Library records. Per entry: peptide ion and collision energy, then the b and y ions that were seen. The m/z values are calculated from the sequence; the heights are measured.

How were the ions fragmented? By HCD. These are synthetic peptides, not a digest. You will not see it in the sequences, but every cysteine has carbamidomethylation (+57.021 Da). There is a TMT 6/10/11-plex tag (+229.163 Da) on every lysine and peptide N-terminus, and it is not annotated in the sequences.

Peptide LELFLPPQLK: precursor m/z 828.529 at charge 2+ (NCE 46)
343.254 (int. 25) b1
376.276 (int. 22) y1
472.297 (int. 100) b2
489.360 (int. 17) y2
585.381 (int. 73) b3
617.418 (int. 11) y3
657.405 (int. 2) y9²⁺
714.471 (int. 37) y4
732.449 (int. 50) b4
811.524 (int. 38) y5
845.533 (int. 9) b5
924.608 (int. 2) y6

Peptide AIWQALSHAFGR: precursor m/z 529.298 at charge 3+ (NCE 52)
175.119 (int. 20) y1
232.140 (int. 5) y2
294.156 (int. 4) y5²⁺
301.207 (int. 91) b1
379.209 (int. 12) y3
414.291 (int. 100) b2
450.246 (int. 28) y4
587.305 (int. 7) y5
600.371 (int. 25) b3
674.337 (int. 10) y6
728.429 (int. 16) b4
787.421 (int. 2) y7
799.466 (int. 5) b5
858.458 (int. 2) y8

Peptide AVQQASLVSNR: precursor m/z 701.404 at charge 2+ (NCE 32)
175.119 (int. 92) y1
301.207 (int. 80) b1
376.194 (int. 17) y3
400.276 (int. 59) b2
475.262 (int. 10) y4
528.334 (int. 47) b3
588.346 (int. 10) y5
656.393 (int. 43) b4
675.378 (int. 27) y6
727.430 (int. 36) b5
746.416 (int. 32) y7
814.462 (int. 66) b6
874.474 (int. 31) y8
927.546 (int. 46) b7
1002.533 (int. 100) y9
1026.615 (int. 49) b8
1101.601 (int. 89) y10
1113.646 (int. 17) b9

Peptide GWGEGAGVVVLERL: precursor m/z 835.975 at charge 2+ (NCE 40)
287.192 (int. 77) b1
288.203 (int. 50) y2
417.246 (int. 15) y3
473.271 (int. 24) b2
530.292 (int. 17) b3
629.398 (int. 8) y5
659.335 (int. 33) b4
716.357 (int. 26) b5
787.394 (int. 24) b6
844.415 (int. 100) b7
884.556 (int. 12) y8
943.484 (int. 75) b8
955.594 (int. 7) y9
1012.615 (int. 21) y10
1042.552 (int. 40) b9
1141.658 (int. 20) y11
1198.679 (int. 11) y12
1384.758 (int. 9) y13

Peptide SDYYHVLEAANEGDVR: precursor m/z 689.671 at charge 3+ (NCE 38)
175.119 (int. 18) y1
274.187 (int. 79) y2
317.202 (int. 1) b1
432.229 (int. 25) b2
446.236 (int. 7) y4
448.211 (int. 75) b5²⁺
497.745 (int. 18) b6²⁺
554.287 (int. 6) b7²⁺
575.278 (int. 2) y5
595.292 (int. 42) b3
618.809 (int. 7) b8²⁺
654.327 (int. 2) b9²⁺
758.356 (int. 100) b4
760.358 (int. 13) y7
831.396 (int. 15) y8
895.415 (int. 11) b5
960.438 (int. 16) y9
1073.522 (int. 24) y10
1172.591 (int. 7) y11

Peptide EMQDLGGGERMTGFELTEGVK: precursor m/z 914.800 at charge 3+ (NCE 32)
359.213 (int. 53) b1
376.276 (int. 100) y1
475.344 (int. 14) y2
490.253 (int. 22) b2
532.366 (int. 54) y3
618.312 (int. 16) b3
651.819 (int. 12) b10²⁺
661.408 (int. 22) y4
717.339 (int. 4) b11²⁺
733.339 (int. 97) b4
762.456 (int. 30) y5
767.863 (int. 3) b12²⁺
798.935 (int. 15) y12²⁺
846.423 (int. 22) b5
869.908 (int. 6) b14²⁺
875.540 (int. 22) y6
903.444 (int. 19) b6
934.429 (int. 25) b15²⁺
948.988 (int. 12) y16²⁺
960.466 (int. 10) b7
990.971 (int. 8) b16²⁺
1004.583 (int. 15) y7
1005.530 (int. 63) y17²⁺
1017.487 (int. 8) b8
1041.495 (int. 9) b17²⁺
1063.043 (int. 9) y18²⁺
1106.017 (int. 15) b18²⁺
1127.073 (int. 8) y19²⁺
1134.527 (int. 19) b19²⁺
1146.530 (int. 16) b9
1151.651 (int. 6) y8
1184.062 (int. 14) b20²⁺
1192.593 (int. 14) y20²⁺
1208.672 (int. 11) y9
1309.720 (int. 8) y10
1440.761 (int. 8) y11

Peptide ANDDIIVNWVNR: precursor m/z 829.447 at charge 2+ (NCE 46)
175.119 (int. 28) y1
289.162 (int. 6) y2
301.207 (int. 15) b1
388.230 (int. 5) y3
415.250 (int. 7) b2
530.277 (int. 19) b3
574.310 (int. 6) y4
645.304 (int. 100) b4
688.353 (int. 4) y5
758.388 (int. 40) b5
787.421 (int. 3) y6
871.472 (int. 16) b6
900.505 (int. 2) y7
970.541 (int. 4) b7
1013.589 (int. 5) y8
1084.584 (int. 3) b8
1128.616 (int. 3) y9

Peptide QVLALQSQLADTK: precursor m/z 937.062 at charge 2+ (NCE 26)
358.229 (int. 50) b1
376.276 (int. 25) y1
457.297 (int. 50) b2
477.323 (int. 100) y2
570.381 (int. 50) b3
641.418 (int. 50) b4
663.387 (int. 25) y4
754.502 (int. 50) b5
882.561 (int. 25) b6
991.562 (int. 25) y7
1119.621 (int. 25) y8
1232.705 (int. 25) y9
1303.742 (int. 25) y10
1396.800 (int. 50) b11

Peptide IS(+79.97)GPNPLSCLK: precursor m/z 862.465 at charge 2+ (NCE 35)
343.254 (int. 95) b1
376.276 (int. 93) y1
473.783 (int. 5) y6²⁺
489.360 (int. 28) y2
510.253 (int. 22) b2
567.274 (int. 8) b3
649.390 (int. 37) y3
736.422 (int. 74) y4
778.370 (int. 19) b5
849.507 (int. 7) y5
946.559 (int. 100) y6
988.507 (int. 9) b7
1060.602 (int. 9) y7
1157.655 (int. 25) y8
1214.677 (int. 65) y9

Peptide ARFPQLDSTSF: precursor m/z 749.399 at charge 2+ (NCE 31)
166.086 (int. 9) y1
253.118 (int. 16) y2
301.207 (int. 2) b1
354.166 (int. 2) y3
415.248 (int. 6) b5²⁺
457.308 (int. 6) b2
471.790 (int. 6) b6²⁺
529.303 (int. 100) b7²⁺
572.819 (int. 18) b8²⁺
604.377 (int. 5) b3
623.343 (int. 27) b9²⁺
666.859 (int. 26) b10²⁺
701.430 (int. 1) b4
829.488 (int. 6) b5
894.420 (int. 3) y8
942.572 (int. 4) b6
1057.599 (int. 11) b7
1144.631 (int. 4) b8
1197.590 (int. 2) y10
1245.679 (int. 3) b9
1332.711 (int. 1) b10

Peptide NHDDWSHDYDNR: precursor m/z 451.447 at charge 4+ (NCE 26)
175.119 (int. 10) y1
241.140 (int. 43) b2²⁺
284.130 (int. 6) y4²⁺
289.162 (int. 100) y2
298.653 (int. 59) b3²⁺
341.643 (int. 4) y5²⁺
344.213 (int. 28) b1
356.167 (int. 51) b4²⁺
374.504 (int. 31) b7³⁺
404.189 (int. 30) y3
410.173 (int. 18) y6²⁺
412.846 (int. 75) b8³⁺
449.206 (int. 4) b5²⁺
453.689 (int. 15) y7²⁺
467.200 (int. 5) b9³⁺
481.272 (int. 10) b2
487.192 (int. 4) y11³⁺
492.722 (int. 16) b6²⁺
505.543 (int. 48) b10³⁺
546.728 (int. 20) y8²⁺
567.252 (int. 53) y4
604.242 (int. 36) y9²⁺
618.765 (int. 18) b8²⁺
661.755 (int. 42) y10²⁺
682.279 (int. 69) y5
711.326 (int. 5) b4
819.338 (int. 8) y6
906.370 (int. 6) y7

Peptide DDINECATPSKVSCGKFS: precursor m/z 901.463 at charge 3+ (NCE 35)
345.197 (int. 45) b1
460.224 (int. 100) b2
573.308 (int. 25) b3
610.376 (int. 4) y3
667.398 (int. 11) y4
685.897 (int. 5) y8²⁺
687.351 (int. 22) b4
777.939 (int. 52) y10²⁺
816.394 (int. 25) b5
827.428 (int. 11) y5
828.463 (int. 13) y11²⁺
845.430 (int. 19) b11²⁺
863.982 (int. 5) y12²⁺
894.964 (int. 8) b12²⁺
914.460 (int. 32) y6
938.480 (int. 3) b13²⁺
943.997 (int. 9) y13²⁺
976.424 (int. 15) b6
1008.518 (int. 3) y14²⁺
1013.529 (int. 13) y7
1018.495 (int. 2) b14²⁺
1047.461 (int. 16) b7
1065.540 (int. 7) y15²⁺
1122.082 (int. 6) y16²⁺
1148.509 (int. 17) b8
1179.595 (int. 4) y17²⁺
1370.787 (int. 2) y8
1457.819 (int. 3) y9
1554.871 (int. 12) y10

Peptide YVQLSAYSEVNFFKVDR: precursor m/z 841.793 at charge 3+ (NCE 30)
175.119 (int. 100) y1
290.146 (int. 14) y2
373.740 (int. 4) y4²⁺
389.214 (int. 8) y3
393.234 (int. 82) b1
447.274 (int. 4) y5²⁺
492.302 (int. 55) b2
520.808 (int. 16) y6²⁺
577.830 (int. 10) y7²⁺
620.361 (int. 86) b3
627.364 (int. 24) y8²⁺
691.885 (int. 6) y9²⁺
733.445 (int. 37) b4
735.401 (int. 10) y10²⁺
746.472 (int. 8) y4
816.933 (int. 10) y11²⁺
820.477 (int. 41) b5
852.451 (int. 6) y12²⁺

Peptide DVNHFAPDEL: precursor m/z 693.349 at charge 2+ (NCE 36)
132.102 (int. 2) y1
261.145 (int. 7) y2
345.197 (int. 14) b1
376.171 (int. 6) y3
421.722 (int. 43) b5²⁺
444.266 (int. 13) b2
457.240 (int. 33) b6²⁺
473.224 (int. 52) y4
544.261 (int. 11) y5
558.308 (int. 92) b3
563.280 (int. 6) b8²⁺
627.801 (int. 5) b9²⁺
695.367 (int. 100) b4
842.436 (int. 53) b5
913.473 (int. 37) b6